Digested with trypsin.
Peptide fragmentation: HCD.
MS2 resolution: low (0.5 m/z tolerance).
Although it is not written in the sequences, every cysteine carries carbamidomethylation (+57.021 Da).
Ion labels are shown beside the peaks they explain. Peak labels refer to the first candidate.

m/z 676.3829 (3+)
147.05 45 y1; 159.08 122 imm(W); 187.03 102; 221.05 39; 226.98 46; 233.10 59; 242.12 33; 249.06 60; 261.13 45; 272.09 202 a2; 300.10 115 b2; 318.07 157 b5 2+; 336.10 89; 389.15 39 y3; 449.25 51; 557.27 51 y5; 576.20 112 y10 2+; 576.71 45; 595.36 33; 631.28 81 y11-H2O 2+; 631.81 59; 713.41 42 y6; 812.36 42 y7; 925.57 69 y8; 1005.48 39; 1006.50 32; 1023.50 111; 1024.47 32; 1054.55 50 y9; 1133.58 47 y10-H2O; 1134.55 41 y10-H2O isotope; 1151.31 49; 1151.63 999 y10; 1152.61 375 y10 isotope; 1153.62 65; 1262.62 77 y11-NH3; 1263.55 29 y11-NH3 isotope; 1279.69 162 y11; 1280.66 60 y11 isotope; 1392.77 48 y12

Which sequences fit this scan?
LWSTFLQPELVRPALEK
Est. probability: 99%